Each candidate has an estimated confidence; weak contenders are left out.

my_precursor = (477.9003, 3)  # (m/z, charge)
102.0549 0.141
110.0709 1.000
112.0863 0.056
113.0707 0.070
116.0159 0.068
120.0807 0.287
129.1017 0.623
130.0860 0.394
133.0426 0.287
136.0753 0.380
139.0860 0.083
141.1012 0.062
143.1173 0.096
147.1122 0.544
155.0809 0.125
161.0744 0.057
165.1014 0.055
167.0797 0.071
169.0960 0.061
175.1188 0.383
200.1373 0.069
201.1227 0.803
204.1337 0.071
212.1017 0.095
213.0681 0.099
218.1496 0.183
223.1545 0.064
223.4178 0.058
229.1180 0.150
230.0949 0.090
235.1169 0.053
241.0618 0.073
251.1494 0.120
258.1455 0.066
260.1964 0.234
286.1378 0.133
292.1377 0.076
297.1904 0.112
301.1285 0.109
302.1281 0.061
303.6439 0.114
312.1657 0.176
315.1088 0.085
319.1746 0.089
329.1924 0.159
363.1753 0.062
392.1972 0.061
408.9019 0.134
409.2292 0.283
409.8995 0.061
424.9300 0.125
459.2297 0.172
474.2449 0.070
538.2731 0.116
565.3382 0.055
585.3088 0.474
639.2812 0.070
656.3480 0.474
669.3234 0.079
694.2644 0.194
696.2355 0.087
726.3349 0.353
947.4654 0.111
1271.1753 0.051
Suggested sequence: C(cam)PGGLPGHAGGAAPGR
Match probability: 0.90
Modifications: carbamidomethylation on C1
Theoretical neutral mass: 1430.6837 Da
Mass error: -3.2 ppm
Intensity explained: 33%
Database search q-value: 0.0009
Species: Homo sapiens
Annotation:
mz,ion
110.0709,immonium H
585.3088,y7
656.3480,y8
175.1188,y1
133.0426,a1
312.1657,y3-NH3
329.1924,y3
947.4654,y11
212.1017,PGG internal
230.0949,a2
315.1088,b3
292.1377,PGH internal
474.2449,y11^2
639.2812,b7
363.1753,PGHA internal
112.0863,immonium R-NH3
165.1014,y3^2

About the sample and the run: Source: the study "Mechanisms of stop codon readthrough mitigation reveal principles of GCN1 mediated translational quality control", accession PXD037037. Species in the dataset: Caenorhabditis elegans and Homo sapiens. Cleavage enzyme: trypsin. Run on Q Exactive HF, fragmented with HCD.